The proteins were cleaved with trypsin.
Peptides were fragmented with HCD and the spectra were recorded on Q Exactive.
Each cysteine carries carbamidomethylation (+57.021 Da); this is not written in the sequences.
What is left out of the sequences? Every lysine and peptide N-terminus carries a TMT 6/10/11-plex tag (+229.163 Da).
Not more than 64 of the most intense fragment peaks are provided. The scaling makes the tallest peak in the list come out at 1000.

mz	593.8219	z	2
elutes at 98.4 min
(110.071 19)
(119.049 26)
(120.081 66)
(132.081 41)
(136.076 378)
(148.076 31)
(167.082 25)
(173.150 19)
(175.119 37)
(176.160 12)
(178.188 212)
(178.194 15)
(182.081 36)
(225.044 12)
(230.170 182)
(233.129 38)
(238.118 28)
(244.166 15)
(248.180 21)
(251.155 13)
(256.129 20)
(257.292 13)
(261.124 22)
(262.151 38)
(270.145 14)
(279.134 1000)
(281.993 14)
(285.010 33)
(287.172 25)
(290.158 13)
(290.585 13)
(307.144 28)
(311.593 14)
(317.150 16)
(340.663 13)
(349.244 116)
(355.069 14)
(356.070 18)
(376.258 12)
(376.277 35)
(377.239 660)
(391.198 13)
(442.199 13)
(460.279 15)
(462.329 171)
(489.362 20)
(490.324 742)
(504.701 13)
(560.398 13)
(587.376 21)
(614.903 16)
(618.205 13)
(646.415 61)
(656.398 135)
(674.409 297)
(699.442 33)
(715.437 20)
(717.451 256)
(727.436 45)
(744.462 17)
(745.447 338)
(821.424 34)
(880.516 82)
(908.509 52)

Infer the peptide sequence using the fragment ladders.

Precursor at m/z 593.8219 and 2+, hence neutral mass 1185.629 Da.

y series from the C-terminal end, starting value H2O + H+ (19.018):
y1 182.081: +163.063 = Y
y2 279.134: +97.053 = P
y3 442.199: +163.065 = Y
How far from the last y ion to MH+? 744.44 = residues not identified by this step

b series read N-terminus first; origin at a proton (1.007):
b1 377.239: +376.232 = F with the terminal +229.16
b2 490.324: +113.085 = L/I
b3 587.376: +97.052 = P
b4 674.409: +87.033 = S
b5 745.447: +71.038 = A
b6 908.509: +163.062 = Y
Subtract the last b ion from the whole peptide (MH+, less water): 260.12 = tentatively L/I + M(+15.99), or P + Y, order unknown

FIPSAYPY is the matched peptide, and its calculated mass is 1185.627 Da. The ladders do not distinguish L from I.

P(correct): 99%
Marked peaks: 120.081 F immonium; 136.076 Y immonium; 182.081 y(1); 230.170 cleaved tag; 238.118 internal PSA-H2O; 256.129 internal PSA; 261.124 y(2)-H2O; 279.134 y(2); 349.244 a(1); 377.239 b(1); 442.199 y(3); 462.329 a(2); 490.324 b(2); 587.376 b(3); 646.415 a(4); 656.398 b(4)-H2O; 674.409 b(4); 717.451 a(5); 727.436 b(5)-H2O; 745.447 b(5); 880.516 a(6); 908.509 b(6)